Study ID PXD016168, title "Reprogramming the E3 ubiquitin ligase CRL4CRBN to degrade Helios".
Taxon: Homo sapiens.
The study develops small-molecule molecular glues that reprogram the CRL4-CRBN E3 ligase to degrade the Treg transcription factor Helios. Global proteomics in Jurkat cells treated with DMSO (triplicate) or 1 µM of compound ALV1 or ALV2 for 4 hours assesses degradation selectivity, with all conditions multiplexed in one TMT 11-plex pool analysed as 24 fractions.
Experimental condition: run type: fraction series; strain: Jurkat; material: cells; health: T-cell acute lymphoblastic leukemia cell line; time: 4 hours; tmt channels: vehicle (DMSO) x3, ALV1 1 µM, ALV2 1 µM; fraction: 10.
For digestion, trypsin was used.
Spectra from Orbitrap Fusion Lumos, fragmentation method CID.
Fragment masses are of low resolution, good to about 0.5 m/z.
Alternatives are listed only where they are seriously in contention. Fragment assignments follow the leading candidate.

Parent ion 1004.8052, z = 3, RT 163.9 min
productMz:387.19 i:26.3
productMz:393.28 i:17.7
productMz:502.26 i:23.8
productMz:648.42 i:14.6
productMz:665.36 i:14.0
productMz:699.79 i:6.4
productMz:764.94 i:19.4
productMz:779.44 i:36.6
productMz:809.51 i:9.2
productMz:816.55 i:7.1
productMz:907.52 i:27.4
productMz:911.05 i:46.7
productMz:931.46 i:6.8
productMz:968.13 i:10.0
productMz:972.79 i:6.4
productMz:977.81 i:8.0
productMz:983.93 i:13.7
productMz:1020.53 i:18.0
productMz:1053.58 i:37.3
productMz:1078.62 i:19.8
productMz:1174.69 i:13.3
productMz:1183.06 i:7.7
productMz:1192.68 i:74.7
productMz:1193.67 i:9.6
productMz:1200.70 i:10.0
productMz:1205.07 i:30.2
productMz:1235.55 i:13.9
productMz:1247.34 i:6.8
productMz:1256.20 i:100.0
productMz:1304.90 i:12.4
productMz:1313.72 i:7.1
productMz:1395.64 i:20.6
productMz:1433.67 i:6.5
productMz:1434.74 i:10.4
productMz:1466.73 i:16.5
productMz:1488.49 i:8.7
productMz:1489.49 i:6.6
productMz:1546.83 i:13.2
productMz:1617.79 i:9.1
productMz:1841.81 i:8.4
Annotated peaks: 387.19 y3 +PDR; 502.26 y4 +D; 665.36 y5 +Y; 779.44 y6 +N; 907.52 y7 +Q; 1020.53 y8 +L; 1235.55 y10 +SQ; 1395.64 y11 +C[Carbamidomethyl]; 1466.73 y12 +A; 911.05 y16^2; 968.13 y17^2 +N; 1183.06 y21^2; 393.28 b1 +[TMT6plex]-Y; 648.42 b4 +PGT; 816.55 b6 +PA; 931.46 b7 +D; 1078.62 b8 +F; 1192.68 b9 +N; 1433.67 b12 +PGS; 1546.83 b13 +L; 1617.79 b14 +A; 809.51 b14^2; 1053.58 b18^2; 1256.20 b21^2 +QNY; 1313.72 b22^2 +D; 764.94 b13-18^2; 1247.34 b21-18^2; 1304.90 b22-18^2; 1193.67 b9 13C
Peptide call: [TMT6plex]-YPGTPADFNPGSLAC[Carbamidomethyl]SQLQNYDPDR (confidence 99%)
Modifications: a TMT 6/10/11-plex tag on the N-terminus and carbamidomethylation on C15 | Calculated mass: 3011.3922 Da | Share of listed intensity explained: 84% | Backbone bonds with an ion: 16 of 24 | Protein: A-kinase anchor protein 9 (AKAP9, Q99996) | Location: 3850-3874 | Neutral mass: 3011.394 Da